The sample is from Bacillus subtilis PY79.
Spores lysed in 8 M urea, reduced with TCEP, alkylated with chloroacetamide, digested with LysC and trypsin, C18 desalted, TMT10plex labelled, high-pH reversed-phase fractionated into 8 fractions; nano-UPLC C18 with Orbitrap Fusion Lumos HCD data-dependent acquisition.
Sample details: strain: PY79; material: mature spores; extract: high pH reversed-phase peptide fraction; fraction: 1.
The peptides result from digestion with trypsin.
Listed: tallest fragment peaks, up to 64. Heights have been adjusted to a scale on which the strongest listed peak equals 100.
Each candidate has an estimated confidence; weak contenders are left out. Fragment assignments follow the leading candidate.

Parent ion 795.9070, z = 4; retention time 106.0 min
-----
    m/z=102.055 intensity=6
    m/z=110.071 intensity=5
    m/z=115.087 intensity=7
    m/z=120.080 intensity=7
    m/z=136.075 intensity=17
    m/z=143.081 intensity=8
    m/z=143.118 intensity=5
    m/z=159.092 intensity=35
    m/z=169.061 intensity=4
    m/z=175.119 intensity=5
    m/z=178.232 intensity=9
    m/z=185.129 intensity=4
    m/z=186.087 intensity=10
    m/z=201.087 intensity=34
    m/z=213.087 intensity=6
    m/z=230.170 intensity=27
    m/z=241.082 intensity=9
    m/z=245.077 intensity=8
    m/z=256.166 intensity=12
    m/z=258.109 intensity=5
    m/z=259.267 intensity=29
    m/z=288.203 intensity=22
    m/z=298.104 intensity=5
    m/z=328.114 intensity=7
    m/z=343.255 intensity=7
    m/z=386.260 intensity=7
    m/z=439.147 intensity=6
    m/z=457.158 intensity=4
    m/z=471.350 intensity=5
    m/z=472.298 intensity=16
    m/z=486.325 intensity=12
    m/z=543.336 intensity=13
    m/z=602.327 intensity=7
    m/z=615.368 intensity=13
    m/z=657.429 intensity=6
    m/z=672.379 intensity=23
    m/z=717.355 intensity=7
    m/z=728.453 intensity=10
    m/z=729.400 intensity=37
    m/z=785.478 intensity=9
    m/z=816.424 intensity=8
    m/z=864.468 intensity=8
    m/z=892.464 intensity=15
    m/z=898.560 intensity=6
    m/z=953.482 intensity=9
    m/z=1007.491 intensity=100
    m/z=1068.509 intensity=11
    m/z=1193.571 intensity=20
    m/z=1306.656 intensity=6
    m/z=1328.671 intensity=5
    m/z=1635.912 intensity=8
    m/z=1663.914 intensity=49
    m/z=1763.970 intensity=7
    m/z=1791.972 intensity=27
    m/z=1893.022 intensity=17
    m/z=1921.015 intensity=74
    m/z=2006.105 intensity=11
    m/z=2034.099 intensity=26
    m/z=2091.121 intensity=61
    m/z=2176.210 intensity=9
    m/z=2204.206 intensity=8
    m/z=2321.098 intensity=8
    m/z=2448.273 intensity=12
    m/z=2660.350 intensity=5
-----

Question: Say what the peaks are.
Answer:
b1+ 343.255
b2+ 472.298
b3+ 543.336
b4+ 672.379
b5+ 729.400
b6+ 892.464
b7+ 1007.491
b8+ 1193.571
b9+ 1306.656
b10+ 1663.914
b11+ 1791.972
b12+ 1921.015
b13+ 2034.099
b14+ 2091.121
b15+ 2204.206
b17+ 2448.273
y2-H2O+ 201.087
b19-H2O+ 2660.350
a6+ 864.468
a10+ 1635.912
a11+ 1763.970
a12+ 1893.022
a13+ 2006.105
a15+ 2176.210
internal GQ 186.087
internal ED 245.077
internal QE 258.109
internal IK(+229.16) 471.350
internal K(+229.16)Q 486.325
internal K(+229.16)QE 615.368
internal WIK(+229.16) 657.429
internal IK(+229.16)QE 728.453
immonium E 102.055
immonium Y 136.075
immonium W 159.092
intact tag 230.170

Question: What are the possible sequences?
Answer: (+229.16)-LEAEGYDWIK(+229.16)QELGIEDETVGQEA (confidence 0.99)

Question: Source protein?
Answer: Vegetative protein 296 (sufC, P80866), residues 238 to 261.

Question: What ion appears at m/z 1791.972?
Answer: m/z: 1791.972 | Ion: b11+ | Description: the first 11 residues (LEAEGYDWIKQ), charge 1+

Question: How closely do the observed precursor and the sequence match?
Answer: m/z (calc) = 795.9052; error = +2.3 ppm.

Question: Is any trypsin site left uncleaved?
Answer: n = 1; after K10.